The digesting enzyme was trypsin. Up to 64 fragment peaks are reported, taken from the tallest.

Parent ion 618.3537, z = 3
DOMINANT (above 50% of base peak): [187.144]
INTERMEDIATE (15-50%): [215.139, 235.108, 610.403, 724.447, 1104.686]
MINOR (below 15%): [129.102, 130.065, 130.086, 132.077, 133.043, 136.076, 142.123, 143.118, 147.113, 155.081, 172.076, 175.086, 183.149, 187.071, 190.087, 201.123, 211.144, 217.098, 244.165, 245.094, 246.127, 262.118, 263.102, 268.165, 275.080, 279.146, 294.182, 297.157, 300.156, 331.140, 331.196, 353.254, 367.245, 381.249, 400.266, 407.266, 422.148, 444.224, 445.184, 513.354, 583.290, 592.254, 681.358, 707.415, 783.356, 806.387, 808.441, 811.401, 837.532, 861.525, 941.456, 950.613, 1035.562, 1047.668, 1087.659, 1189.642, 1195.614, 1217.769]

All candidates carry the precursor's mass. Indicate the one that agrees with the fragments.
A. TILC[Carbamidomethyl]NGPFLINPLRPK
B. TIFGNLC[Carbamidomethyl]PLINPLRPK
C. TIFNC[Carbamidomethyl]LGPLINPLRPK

C, namely TIFNC[Carbamidomethyl]LGPLINPLRPK.

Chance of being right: 99%
What each peak is: y1-H2O+ (129.102), y1-NH3+ (130.086), immonium C(cam) (133.043), y1+ (147.113), int GP (155.081), int PL-CO (183.149), a2+ (187.144), int PL (211.144), b2+ (215.139), y2+ (244.165), int FN (262.118), int LGP (268.165), int NC[Carbamidomethyl] (275.080), int PLR (367.245), int LGPL (381.249), y3+ (400.266), int FNC[Carbamidomethyl] (422.148), int NC[Carbamidomethyl]LG (445.184), y4+ (513.354), y5+ (610.403), y6-NH3+ (707.415), y6+ (724.447), b7+ (806.387), y7+ (837.532), y8+ (950.613), y9+ (1047.668), y10-NH3+ (1087.659), y10+ (1104.686), y11+ (1217.769)